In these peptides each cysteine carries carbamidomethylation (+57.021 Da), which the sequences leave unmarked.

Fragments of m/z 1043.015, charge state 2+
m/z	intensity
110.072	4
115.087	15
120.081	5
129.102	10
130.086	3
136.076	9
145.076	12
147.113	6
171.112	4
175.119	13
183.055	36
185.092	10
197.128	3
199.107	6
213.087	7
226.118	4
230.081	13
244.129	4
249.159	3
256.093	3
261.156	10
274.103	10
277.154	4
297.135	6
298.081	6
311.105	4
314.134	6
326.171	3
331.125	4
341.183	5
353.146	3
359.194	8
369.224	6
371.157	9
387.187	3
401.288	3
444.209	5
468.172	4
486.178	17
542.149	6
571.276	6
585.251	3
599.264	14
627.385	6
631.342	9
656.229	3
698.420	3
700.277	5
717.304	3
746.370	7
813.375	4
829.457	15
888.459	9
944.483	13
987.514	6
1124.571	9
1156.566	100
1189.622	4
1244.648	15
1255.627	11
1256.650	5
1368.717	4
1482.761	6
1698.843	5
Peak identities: 175.119 = y(1), 401.288 = y(3), 627.385 = y(5), 698.420 = y(6), 829.457 = y(7), 944.483 = y(8), 1156.566 = y(10), 1255.627 = y(11), 1368.717 = y(12), 1482.761 = y(13), 1698.843 = y(15), 274.103 = b(3), 387.187 = b(4), 717.304 = b(7), 256.093 = b(3)-18, 585.251 = b(6)-18, 700.277 = b(7)-17, 359.194 = a(4), 331.125 = int(SEN), 444.209 = int(ISEN)
Proposed sequence: TN[+0.9840]GISENLVPDDMAPELLR [very high, 98%]
Theoretical neutral mass: 2084.0096 Da; Matched intensity: 40%; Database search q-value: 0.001; Protein: Rap guanine nucleotide exchange factor 2 (LOC118275690, A0A2H1WWN8); Residues: 667-685; Neutral mass: 2084.015 Da; Order not shown by the fragments: T1-G3, S5-E6, P10-D11, P15-E16

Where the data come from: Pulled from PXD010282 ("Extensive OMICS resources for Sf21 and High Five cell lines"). Species in the dataset: Spodoptera frugiperda and Trichoplusia ni. Sample details: strain: Sf21; material: cells; extract: tryptic peptides, high pH reversed-phase prefractionated; method: MaxQuant Andromeda peak list, HCD FTMS. For digestion, trypsin was used. Processing: isotope clusters collapsed and converted to charge 1; other peaks left as measured.